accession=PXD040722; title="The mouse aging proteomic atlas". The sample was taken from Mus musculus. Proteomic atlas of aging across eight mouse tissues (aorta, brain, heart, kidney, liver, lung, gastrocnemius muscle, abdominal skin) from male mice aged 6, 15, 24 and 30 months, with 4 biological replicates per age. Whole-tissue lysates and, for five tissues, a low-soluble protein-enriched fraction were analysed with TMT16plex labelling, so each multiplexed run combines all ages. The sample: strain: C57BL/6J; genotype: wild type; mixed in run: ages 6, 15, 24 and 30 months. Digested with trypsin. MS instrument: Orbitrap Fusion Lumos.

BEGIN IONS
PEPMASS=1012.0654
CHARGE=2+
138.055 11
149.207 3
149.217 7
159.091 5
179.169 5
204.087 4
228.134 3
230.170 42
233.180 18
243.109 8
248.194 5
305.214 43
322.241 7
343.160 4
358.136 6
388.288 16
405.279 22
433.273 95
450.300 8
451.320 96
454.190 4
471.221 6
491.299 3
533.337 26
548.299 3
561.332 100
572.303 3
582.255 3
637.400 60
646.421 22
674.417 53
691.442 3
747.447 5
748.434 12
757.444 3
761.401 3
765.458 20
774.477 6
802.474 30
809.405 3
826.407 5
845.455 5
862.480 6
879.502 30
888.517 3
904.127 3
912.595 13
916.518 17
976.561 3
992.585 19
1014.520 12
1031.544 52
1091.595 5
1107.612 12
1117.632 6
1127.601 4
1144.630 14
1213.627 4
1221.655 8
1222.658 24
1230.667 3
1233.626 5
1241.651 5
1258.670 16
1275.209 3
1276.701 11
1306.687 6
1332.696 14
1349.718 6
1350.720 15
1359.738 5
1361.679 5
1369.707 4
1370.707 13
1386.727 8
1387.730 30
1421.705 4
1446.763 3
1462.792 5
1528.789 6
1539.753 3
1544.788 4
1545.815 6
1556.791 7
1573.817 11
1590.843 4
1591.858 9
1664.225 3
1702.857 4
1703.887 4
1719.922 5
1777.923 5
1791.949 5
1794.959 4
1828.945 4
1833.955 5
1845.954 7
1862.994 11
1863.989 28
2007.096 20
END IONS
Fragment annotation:
ion	m/z
y1	451.320
y2	637.400
y3	765.458
y4	879.502
y5	992.585
y6	1107.612
y7	1221.655
y8	1349.718
y9	1462.792
y10	1590.843
b1	433.273
b2	561.332
b3	674.417
b4	802.474
b5	916.518
b6	1031.544
b7	1144.630
b8	1258.670
b9	1386.727
y3-H2O	747.447
y3-NH3	748.434
y4-NH3	862.480
y8-NH3	1332.696
y10-NH3	1573.817
b6-NH3	1014.520
b7-NH3	1127.601
b8-NH3	1241.651
b9-NH3	1369.707
a1	405.279
a2	533.337
a3	646.421
a4	774.477
a5	888.517
LN internal	228.134
QN internal	243.109
NDL internal	343.160
QND internal	358.136
IQND internal	471.221
immonium W	159.091
intact tag	305.214
Best match: (+304.21)-QQIQNDLNQWK(+304.21)
How sure: 99%
Chemical formula: C77[13C]14H145N21[15N]4O26 | Calculated monoisotopic mass: 2022.1144 Da | Mass error: +0.9 ppm | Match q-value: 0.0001 | Source protein: Desmoplakin (Dsp, E9Q557) | Protein positions: 1870-1880 | Measured neutral mass: 2022.116 Da | Stretches of unproven order: none